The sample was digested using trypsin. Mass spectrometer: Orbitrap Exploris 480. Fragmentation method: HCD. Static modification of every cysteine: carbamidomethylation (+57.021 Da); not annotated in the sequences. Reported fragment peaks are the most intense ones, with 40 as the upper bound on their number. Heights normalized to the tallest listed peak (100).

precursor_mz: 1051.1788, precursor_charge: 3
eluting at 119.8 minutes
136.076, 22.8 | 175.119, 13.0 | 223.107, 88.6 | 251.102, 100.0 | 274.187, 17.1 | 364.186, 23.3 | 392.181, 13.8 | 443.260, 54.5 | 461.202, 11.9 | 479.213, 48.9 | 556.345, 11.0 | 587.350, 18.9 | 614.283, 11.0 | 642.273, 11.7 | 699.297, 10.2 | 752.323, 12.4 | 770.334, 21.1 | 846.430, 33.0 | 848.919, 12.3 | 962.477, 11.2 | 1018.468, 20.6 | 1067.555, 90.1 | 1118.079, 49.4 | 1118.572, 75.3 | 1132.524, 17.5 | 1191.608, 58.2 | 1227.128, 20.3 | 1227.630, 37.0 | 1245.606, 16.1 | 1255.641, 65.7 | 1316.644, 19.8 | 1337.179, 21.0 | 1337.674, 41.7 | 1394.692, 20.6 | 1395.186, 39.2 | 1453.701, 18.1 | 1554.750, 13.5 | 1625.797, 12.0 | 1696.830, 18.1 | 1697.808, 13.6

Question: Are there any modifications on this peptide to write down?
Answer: None to report.

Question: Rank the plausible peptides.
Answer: SYLDYGAFTPIQVAATHALNGDGSDIAEVR 99%

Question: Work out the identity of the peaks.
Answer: y1 175.12, y2 274.19, y5 587.35, y8 846.43, y11 1132.52, y12 1245.61, y13 1316.64, y14 1453.70, y15 1554.75, y16 1625.80, y17 1696.83, y17²⁺ 848.92, y19²⁺ 962.48, y22²⁺ 1118.08, y23²⁺ 1191.61, y24²⁺ 1227.13, y25²⁺ 1255.64, y26²⁺ 1337.18, y27²⁺ 1394.69, b2 251.10, b3 364.19, b4 479.21, b5 642.27, b6 699.30, b7 770.33, b4-H2O 461.20, b7-H2O 752.32, a2 223.11, a5 614.28, int. YLD 392.18, imm Y 136.08, y22²⁺ iso1 1118.57, y24²⁺ iso1 1227.63, y26²⁺ iso1 1337.67, y27²⁺ iso1 1395.19

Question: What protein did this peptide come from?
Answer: Aminotransferase (RL2096, Q1MHH5, Rhizobium johnstonii), residues 269 to 298; it is shared, with other genes numbering 13.

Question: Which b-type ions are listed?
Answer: b2, b3, b4, b5, b6 and b7.